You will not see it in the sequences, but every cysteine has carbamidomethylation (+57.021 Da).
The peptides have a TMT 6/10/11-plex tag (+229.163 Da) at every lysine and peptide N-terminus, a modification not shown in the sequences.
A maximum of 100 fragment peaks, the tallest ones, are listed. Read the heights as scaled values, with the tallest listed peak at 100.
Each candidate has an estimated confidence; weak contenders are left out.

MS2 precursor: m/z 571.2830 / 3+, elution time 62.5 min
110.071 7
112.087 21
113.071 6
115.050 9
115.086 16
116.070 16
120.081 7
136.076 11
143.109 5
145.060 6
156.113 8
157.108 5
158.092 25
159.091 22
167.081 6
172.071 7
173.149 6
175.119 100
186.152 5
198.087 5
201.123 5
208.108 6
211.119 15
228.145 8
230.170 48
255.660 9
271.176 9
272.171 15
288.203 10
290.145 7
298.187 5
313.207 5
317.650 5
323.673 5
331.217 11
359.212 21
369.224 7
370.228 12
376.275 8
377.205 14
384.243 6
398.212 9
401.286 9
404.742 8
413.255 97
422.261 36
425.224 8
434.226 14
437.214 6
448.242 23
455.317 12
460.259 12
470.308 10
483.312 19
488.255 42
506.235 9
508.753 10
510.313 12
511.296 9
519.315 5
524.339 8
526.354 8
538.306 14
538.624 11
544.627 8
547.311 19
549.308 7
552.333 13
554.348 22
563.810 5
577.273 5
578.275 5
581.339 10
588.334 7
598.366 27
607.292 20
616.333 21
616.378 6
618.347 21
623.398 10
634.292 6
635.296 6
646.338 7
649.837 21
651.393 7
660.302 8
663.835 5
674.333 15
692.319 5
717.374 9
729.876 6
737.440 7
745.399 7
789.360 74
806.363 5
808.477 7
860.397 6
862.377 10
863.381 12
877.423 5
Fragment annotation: 175.119: y1 +R, 288.203: y2 +I, 401.286: y3 +I, 359.212: b1 +E, 488.255: b2 +E, 674.333: b3 +W, 789.360: b4 +D, 860.397: b5 +A, 508.753: b6(2+) +R, 157.108: y1-18, 158.092: y1-17, 271.176: y2-17, 470.308: y4-98, 598.366: y5-98, 413.255: y7-98(2+), 563.810: y9-98(2+), 607.292: b8-98(2+), 663.835: b9-98(2+), 331.217: a1, 460.259: a2, 646.338: a3, 538.624: p-98(3+), 228.145: internal AR, 112.087: imm. R-17, 159.091: imm. W, 230.170: cleaved tag
Sequences that fit:
- EEWDARQS[Phospho]IIR (0.99)
Modified residues: phosphorylation on S8
Calculated mass: 1710.8293 Da
Error: -1.3 ppm
Intensity explained: 47%
Backbone bonds with an ion: 9 of 10
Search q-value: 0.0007
Protein's organism: Homo sapiens
Observed mass: 1710.827 Da
Residues the ladder does not order: Q7-S8

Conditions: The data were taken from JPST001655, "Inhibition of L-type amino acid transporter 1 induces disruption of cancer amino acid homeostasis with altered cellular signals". Taxonomy: Homo sapiens. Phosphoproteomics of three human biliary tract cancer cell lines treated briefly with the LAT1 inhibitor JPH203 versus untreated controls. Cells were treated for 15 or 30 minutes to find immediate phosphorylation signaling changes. The sample: material: biliary tract cancer cells; strain: KKU-100; time: 15 min; extract: Fe(III)-IMAC phosphopeptide enrichment. Enzymatic digestion was performed using trypsin. Instrument of acquisition: Q Exactive.